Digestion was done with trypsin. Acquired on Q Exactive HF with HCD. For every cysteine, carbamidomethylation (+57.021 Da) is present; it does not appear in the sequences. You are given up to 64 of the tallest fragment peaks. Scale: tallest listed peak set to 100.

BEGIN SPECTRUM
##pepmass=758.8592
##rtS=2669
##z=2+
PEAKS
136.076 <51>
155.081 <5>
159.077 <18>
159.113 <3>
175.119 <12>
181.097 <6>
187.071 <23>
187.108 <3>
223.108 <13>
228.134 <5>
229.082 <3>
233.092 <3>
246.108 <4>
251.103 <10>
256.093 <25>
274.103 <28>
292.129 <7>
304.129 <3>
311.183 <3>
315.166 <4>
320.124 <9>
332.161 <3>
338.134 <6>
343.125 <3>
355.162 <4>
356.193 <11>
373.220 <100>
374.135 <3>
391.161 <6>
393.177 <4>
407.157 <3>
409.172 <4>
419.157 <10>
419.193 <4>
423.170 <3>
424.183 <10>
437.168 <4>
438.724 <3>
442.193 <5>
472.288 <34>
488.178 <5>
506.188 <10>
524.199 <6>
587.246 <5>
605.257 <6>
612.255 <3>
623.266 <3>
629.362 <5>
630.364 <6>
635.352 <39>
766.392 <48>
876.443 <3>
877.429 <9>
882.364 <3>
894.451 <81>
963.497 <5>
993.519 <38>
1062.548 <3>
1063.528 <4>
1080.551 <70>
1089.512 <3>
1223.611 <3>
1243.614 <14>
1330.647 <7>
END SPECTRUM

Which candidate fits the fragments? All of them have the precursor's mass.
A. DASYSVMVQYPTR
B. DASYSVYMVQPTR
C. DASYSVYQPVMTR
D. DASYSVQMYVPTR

The answer is DASYSVQMYVPTR, option D. The b and y ions that match come to 12 for A, 12 for B, 11 for C and 16 for D.

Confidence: very high
Ion assignments: 136.08 -> imm. Y | 159.08 -> a2 | 159.11 -> internal SV-CO | 175.12 -> y1 | 187.07 -> b2 | 187.11 -> internal SV | 223.11 -> internal SY-CO | 228.13 -> internal VQ | 233.09 -> internal SY-H2O | 246.11 -> a3 | 251.10 -> internal SY | 256.09 -> b3-H2O | 274.10 -> b3 | 315.17 -> internal SVQ | 320.12 -> internal SYS-H2O | 338.13 -> internal SYS | 356.19 -> y3-NH3 | 373.22 -> y3 | 409.17 -> a4 | 419.16 -> b4-H2O | 423.17 -> internal QMY | 437.17 -> b4 | 438.72 -> y7-H2O^2 | 472.29 -> y4 | 506.19 -> b5-H2O | 524.20 -> b5 | 605.26 -> b6-H2O | 623.27 -> b6 | 635.35 -> y5 | 766.39 -> y6 | 876.44 -> y7-H2O | 877.43 -> y7-NH3 | 882.36 -> b8 | 894.45 -> y7 | 993.52 -> y8 | 1062.55 -> y9-H2O | 1063.53 -> y9-NH3 | 1080.55 -> y9 | 1243.61 -> y10 | 1330.65 -> y11